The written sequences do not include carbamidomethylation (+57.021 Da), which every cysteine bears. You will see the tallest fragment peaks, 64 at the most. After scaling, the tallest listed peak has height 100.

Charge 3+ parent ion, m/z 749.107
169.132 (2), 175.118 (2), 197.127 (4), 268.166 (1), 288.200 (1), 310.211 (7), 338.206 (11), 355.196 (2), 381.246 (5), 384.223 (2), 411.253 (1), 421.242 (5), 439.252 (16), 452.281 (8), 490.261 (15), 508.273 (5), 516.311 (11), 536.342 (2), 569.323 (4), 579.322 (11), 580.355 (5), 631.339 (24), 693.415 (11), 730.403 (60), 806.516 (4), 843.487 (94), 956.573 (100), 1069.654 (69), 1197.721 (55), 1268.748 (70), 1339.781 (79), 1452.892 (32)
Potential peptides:
#1 [Gln->pyro-Glu]-QIITSAPVIAAQLLLVDEVIR - 0.99
Formula: C103H177N25O30 | Calculated monoisotopic mass: 2244.3093 Da | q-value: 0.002 | Protein match: Uncharacterized protein (LOC112288798, A9SYM5) | Position in protein: 506-526 | Stretches of unproven order: Q1-I3, S5-I9, E18-V19
Marked peaks: 175.118 y1, 197.127 a2, 268.166 internal-APV, 288.200 y2, 310.211 a3, 338.206 b3, 355.196 internal-SAPV, 381.246 internal-APVI, 384.223 internal-IAAQ, 421.242 b4-H2O, 439.252 b4, 452.281 internal-PVIAA, 508.273 b5-H2O, 516.311 y4, 631.339 y5, 730.403 y6, 843.487 y7, 956.573 y8, 1069.654 y9, 1197.721 y10, 1268.748 y11, 1339.781 y12

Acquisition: In terms of species, the sample is from Physcomitrium patens. Proteins were subjected to digestion with trypsin. Spectrometer: LTQ Orbitrap Velos.